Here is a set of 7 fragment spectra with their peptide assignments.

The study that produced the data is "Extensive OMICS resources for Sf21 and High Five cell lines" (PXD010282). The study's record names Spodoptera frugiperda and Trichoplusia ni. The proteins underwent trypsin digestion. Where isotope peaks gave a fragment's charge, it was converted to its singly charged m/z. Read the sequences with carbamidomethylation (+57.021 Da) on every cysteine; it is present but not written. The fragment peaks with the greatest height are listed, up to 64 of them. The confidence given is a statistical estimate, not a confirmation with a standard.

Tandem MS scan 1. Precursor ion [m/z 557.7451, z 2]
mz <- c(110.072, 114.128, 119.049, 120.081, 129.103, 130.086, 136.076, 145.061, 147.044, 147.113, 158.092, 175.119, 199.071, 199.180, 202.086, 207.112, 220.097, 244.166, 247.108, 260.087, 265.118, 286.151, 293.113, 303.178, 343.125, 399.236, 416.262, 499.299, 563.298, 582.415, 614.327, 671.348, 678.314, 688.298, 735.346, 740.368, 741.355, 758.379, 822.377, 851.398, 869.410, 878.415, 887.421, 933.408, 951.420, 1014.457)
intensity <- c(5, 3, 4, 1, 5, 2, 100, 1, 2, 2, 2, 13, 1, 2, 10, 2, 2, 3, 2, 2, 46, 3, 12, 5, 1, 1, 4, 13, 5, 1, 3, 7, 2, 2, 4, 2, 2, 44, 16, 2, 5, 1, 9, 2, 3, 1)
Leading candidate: YESGDM[Oxidation]LQR
Posterior probability: 0.99
Close rivals: none
Elemental formula: C45H71N13O18S
Mass error: -0.4 ppm
Explained intensity: 82%
Neutral mass: 1113.476 Da
Interpreted peaks: 136.076: imm(Y) | 145.061: int SG | 158.092: y1-NH3+ | 175.119: y1+ | 260.087: int SGD | 265.118: a2+ | 286.151: y2-NH3+ | 293.113: b2+ | 303.178: y2+ | 399.236: y3-NH3+ | 416.262: y3+ | 499.299: y4-CH4SO+ | 563.298: y4+ | 614.327: y5-CH4SO+ | 671.348: y6-CH4SO+ | 735.346: y6+ | 758.379: y7-CH4SO+ | 822.377: y7+ | 887.421: y8-CH4SO+ | 933.408: y8-H2O+ | 951.420: y8+

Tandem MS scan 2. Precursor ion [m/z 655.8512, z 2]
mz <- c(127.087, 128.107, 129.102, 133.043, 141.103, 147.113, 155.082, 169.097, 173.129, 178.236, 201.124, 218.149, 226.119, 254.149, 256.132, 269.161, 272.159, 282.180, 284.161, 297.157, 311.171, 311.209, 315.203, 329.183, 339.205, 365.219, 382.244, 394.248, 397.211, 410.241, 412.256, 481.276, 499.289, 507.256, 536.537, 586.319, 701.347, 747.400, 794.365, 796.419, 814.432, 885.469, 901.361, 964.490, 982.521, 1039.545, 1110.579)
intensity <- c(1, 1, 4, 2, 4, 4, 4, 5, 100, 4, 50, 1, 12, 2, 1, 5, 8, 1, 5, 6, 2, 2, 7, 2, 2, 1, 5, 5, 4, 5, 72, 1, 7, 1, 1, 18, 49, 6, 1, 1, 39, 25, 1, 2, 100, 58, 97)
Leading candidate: TVAGPALDSSPPAK
Posterior probability: 0.99
Close rivals: none
Elemental formula: C57H95N15O20
Mass error: +0.1 ppm
Explained intensity: 94%
Neutral mass: 1309.688 Da
Interpreted peaks: 127.087: int GP-CO | 129.102: y1-H2O+ | 141.103: int PA-CO | 147.113: y1+ | 155.082: int GP | 169.097: int PA | 173.129: a2+ | 201.124: b2+ | 218.149: y2+ | 226.119: int AGP | 254.149: b3-H2O+ | 272.159: b3+ | 282.180: int PAL | 297.157: int AGPA | 311.171: b4-H2O+ | 315.203: y3+ | 329.183: b4+ | 339.205: int GPAL | 394.248: y4-H2O+ | 397.211: int PALD | 412.256: y4+ | 481.276: y5-H2O+ | 499.289: y5+ | 586.319: y6+ | 701.347: y7+ | 796.419: y8-H2O+ | 814.432: y8+ | 885.469: y9+ | 982.521: y10+ | 1039.545: y11+ | 1110.579: y12+

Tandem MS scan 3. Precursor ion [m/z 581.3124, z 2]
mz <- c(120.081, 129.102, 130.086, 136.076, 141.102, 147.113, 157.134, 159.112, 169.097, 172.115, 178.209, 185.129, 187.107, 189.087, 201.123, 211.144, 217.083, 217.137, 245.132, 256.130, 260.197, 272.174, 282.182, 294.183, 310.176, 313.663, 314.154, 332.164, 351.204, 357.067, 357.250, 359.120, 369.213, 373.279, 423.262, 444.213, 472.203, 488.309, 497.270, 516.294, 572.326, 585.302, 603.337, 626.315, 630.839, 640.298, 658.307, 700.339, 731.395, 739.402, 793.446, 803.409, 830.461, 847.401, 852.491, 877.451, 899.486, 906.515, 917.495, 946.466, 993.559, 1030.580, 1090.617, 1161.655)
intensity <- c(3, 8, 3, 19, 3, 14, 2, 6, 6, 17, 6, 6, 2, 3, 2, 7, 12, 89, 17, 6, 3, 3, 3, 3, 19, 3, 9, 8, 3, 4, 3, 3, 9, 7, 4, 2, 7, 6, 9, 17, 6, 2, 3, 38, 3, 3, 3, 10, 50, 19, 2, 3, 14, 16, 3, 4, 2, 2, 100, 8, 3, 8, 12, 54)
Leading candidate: MISVGADDLLK
Posterior probability: 0.99
Close rivals: none
Elemental formula: C50H88N12O17S
Mass error: -0.7 ppm
Explained intensity: 50%
Neutral mass: 1160.610 Da
Interpreted peaks: 129.102: y1-H2O+ | 130.086: y1-NH3+ | 147.113: y1+ | 159.112: int SV-CO | 169.097: int SV-H2O | 187.107: int SV | 201.123: int IS | 217.137: a2+ | 245.132: b2+ | 260.197: y2+ | 314.154: b3-H2O+ | 332.164: b3+ | 359.120: int GADD | 373.279: y3+ | 488.309: y4+ | 603.337: y5+ | 731.395: y7+ | 830.461: y8+ | 899.486: y9-H2O+ | 917.495: y9+ | 1030.580: y10+

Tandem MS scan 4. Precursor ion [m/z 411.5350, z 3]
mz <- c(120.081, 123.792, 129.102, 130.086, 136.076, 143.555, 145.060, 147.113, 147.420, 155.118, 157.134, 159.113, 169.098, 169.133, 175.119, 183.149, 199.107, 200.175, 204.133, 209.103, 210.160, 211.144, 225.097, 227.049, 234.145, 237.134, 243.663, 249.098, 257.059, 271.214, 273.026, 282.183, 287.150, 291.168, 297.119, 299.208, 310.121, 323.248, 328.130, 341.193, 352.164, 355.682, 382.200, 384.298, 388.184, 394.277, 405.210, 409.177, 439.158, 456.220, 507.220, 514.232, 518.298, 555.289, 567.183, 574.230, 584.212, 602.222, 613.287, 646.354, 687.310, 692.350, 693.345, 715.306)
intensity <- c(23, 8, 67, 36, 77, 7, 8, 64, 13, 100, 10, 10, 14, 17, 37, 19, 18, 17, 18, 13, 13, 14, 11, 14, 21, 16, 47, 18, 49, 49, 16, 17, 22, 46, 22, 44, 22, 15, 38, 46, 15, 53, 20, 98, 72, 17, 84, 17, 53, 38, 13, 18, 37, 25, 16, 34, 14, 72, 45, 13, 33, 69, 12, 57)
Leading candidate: DGEHYIINGSK
Posterior probability: 0.99
Close rivals: none
Elemental formula: C53H81N15O19
Mass error: -0.1 ppm
Explained intensity: 38%
Neutral mass: 1231.583 Da
Interpreted peaks: 129.102: y1-H2O+ | 130.086: y1-NH3+ | 136.076: imm(Y) | 145.060: a2+ | 147.113: y1+ | 234.145: y2+ | 291.168: y3+ | 388.184: y4-NH3+ | 405.210: y4+ | 439.158: b4+ | 518.298: y5+ | 574.230: a5+ | 584.212: b5-H2O+ | 602.222: b5+ | 687.310: a6+ | 715.306: b6+

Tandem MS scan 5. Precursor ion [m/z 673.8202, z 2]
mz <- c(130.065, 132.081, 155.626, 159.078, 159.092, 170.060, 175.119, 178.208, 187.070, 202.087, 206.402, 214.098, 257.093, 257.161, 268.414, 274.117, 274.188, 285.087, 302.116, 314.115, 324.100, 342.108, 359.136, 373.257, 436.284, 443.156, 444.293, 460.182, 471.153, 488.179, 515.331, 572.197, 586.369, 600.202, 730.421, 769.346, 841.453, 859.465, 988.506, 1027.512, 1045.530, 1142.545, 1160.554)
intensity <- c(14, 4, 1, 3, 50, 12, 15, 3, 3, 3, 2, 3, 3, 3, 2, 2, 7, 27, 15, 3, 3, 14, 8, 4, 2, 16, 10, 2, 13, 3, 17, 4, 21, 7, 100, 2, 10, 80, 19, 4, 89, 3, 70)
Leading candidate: WDGEEGSAAAVVR
Posterior probability: 0.99
Close rivals: none
Elemental formula: C57H87N17O21
Mass error: -0.3 ppm
Explained intensity: 80%
Neutral mass: 1345.626 Da
Interpreted peaks: 159.078: int SA | 159.092: imm(W) | 175.119: y1+ | 187.070: int GE | 257.161: y2-NH3+ | 274.117: a2+ | 274.188: y2+ | 302.116: b2+ | 359.136: b3+ | 373.257: y3+ | 444.293: y4+ | 460.182: a4+ | 488.179: b4+ | 515.331: y5+ | 586.369: y6+ | 730.421: y8+ | 841.453: y9-H2O+ | 859.465: y9+ | 988.506: y10+ | 1027.512: y11-H2O+ | 1045.530: y11+ | 1142.545: y12-H2O+ | 1160.554: y12+

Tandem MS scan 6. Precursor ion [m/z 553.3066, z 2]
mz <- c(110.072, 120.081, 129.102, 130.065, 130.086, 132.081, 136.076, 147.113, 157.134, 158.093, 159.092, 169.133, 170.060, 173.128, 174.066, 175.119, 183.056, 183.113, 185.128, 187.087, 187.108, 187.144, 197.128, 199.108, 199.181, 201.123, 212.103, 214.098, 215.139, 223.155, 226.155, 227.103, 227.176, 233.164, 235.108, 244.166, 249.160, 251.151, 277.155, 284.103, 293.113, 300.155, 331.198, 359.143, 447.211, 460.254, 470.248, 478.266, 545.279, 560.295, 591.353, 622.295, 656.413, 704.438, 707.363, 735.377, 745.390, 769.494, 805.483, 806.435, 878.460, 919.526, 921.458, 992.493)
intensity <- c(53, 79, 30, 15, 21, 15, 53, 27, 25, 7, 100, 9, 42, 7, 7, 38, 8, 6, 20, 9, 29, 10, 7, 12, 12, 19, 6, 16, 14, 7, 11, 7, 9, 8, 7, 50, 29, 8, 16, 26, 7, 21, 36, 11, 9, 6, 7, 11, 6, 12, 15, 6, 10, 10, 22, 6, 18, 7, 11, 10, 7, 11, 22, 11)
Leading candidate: WNTLLFSPK
Posterior probability: 0.99
Close rivals: none
Elemental formula: C54H80N12O13
Mass error: +1.7 ppm
Explained intensity: 38%
Neutral mass: 1104.599 Da
Interpreted peaks: 120.081: imm(F) | 129.102: y1-H2O+ | 130.086: y1-NH3+ | 147.113: y1+ | 159.092: imm(W) | 226.155: y2-H2O+ | 244.166: y2+ | 284.103: b2-NH3+ | 331.198: y3+ | 460.254: y4-H2O+ | 478.266: y4+ | 591.353: y5+ | 704.438: y6+ | 805.483: y7+ | 919.526: y8+

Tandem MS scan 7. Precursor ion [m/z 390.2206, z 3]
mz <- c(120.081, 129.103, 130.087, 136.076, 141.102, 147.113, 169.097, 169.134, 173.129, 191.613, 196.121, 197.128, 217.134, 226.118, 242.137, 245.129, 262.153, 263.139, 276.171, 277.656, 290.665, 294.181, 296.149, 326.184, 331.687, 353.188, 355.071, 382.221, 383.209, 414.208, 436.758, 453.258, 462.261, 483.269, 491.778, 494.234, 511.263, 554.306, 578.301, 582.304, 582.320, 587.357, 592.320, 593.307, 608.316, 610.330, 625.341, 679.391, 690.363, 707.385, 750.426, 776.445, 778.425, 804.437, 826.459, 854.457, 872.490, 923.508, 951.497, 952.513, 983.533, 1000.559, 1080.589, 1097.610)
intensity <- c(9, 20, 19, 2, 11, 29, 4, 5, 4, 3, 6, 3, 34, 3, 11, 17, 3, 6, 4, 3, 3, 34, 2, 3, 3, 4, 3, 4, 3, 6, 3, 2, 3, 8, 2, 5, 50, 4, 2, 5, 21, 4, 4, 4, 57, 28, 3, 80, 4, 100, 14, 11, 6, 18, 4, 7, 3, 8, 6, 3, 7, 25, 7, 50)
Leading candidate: APQREPVPFK
Posterior probability: 0.99
Close rivals: none
Elemental formula: C54H85N15O14
Mass error: -0.1 ppm
Explained intensity: 59%
Neutral mass: 1167.640 Da
Interpreted peaks: 120.081: imm(F) | 129.103: y1-H2O+ | 130.087: y1-NH3+ | 141.102: a2+ | 147.113: y1+ | 169.097: b2+ | 196.121: y3++ | 276.171: y2-H2O+ | 294.181: y2+ | 382.221: int PQR | 414.208: int QRE | 436.758: y7++ | 453.258: b4+ | 491.778: y8-H2O++ | 511.263: int PQRE | 554.306: a5+ | 582.304: b5+ | 587.357: y5+ | 608.316: int PQREP | 707.385: int PQREPV | 750.426: a7+ | 778.425: b7+ | 872.490: y7+ | 983.533: y8-NH3+ | 1000.559: y8+ | 1080.589: y9-NH3+ | 1097.610: y9+